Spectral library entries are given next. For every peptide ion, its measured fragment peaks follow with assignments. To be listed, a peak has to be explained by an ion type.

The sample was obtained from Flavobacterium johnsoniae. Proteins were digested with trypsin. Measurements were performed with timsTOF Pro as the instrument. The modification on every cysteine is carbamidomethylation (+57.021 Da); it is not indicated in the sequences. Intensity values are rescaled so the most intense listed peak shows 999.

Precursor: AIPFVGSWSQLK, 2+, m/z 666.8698
217.133:53 (internal-PF-CO)
245.127:76 (internal-PF)
370.246:28 (y3-H2O)
371.233:47 (y3-NH3)
418.176:40 (internal-GSWS)
475.288:99 (y4)
528.322:137 (b5)
574.810:999 (y10++)
661.365:37 (y5)
748.400:131 (y6)
805.427:430 (y7)
904.491:318 (y8)
1051.559:286 (y9)
1148.608:256 (y10)
ID confidence: 99%

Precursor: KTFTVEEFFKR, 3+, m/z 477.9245
213.120:135 (b2-NH3)
460.254:315 (b4-H2O)
528.274:42 (y8++)
580.327:80 (y4-NH3)
597.350:999 (y4)
708.374:411 (y5-H2O)
726.390:132 (y5)
855.439:180 (y6)
954.503:649 (y7)
1037.547:106 (y8-H2O)
ID confidence: 99%

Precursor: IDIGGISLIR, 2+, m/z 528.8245
286.138:27 (internal-DIG)
288.202:19 (y2)
401.286:17 (y3)
471.289:15 (y4-NH3)
488.324:87 (y4)
601.405:38 (y5)
658.427:278 (y6)
697.440:10 (y7-H2O)
715.447:999 (y7)
828.531:413 (y8)
943.559:284 (y9)
ID confidence: 99%

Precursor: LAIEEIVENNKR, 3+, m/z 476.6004
215.140:37 (internal-IE-CO)
243.134:84 (internal-IE)
330.675:99 (y5++)
354.164:136 (internal-IEE-H2O)
372.177:243 (internal-IEE)
380.206:240 (y6++)
400.235:62 (y3-NH3)
417.260:43 (y3)
428.238:67 (y7-NH3++)
436.747:68 (y7++)
443.212:325 (internal-AIEE)
492.267:69 (y8-H2O++)
492.762:70 (y8-NH3++)
501.274:319 (y8++)
531.299:319 (y4)
556.292:202 (b5)
565.792:412 (y9++)
642.332:32 (y5-H2O)
643.305:159 (y5-NH3)
657.856:64 (y11++)
658.360:68 (y11++ 13C)
660.342:785 (y5)
669.392:32 (b6)
742.382:50 (y6-NH3)
759.413:999 (y6)
855.473:21 (y7-NH3)
872.500:521 (y7)
983.514:28 (y8-H2O)
1001.539:406 (y8)
1112.575:379 (y9-H2O)
1130.578:317 (y9)
1243.663:373 (y10)
ID confidence: 99%

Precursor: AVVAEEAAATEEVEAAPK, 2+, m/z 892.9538
244.163:585 (y2)
270.181:651 (b3)
300.153:231 (internal-VAE)
330.131:231 (internal-AEE)
341.217:424 (b4)
429.199:215 (internal-VAEE)
470.260:781 (b5)
487.206:269 (internal-EEVE)
515.277:345 (y5)
614.350:111 (y6)
670.338:645 (b7)
741.381:888 (b8)
794.407:136 (b9-H2O)
798.886:126 (y16-H2O++)
812.412:534 (b9)
854.421:237 (y8-H2O)
872.433:619 (y8)
883.940:139 (parent-H2O++)
895.450:174 (b10-H2O)
913.462:161 (b10)
973.482:999 (y9)
1044.525:696 (y10)
1115.545:525 (y11)
1171.548:114 (b12)
1444.688:89 (y14)
ID confidence: 99%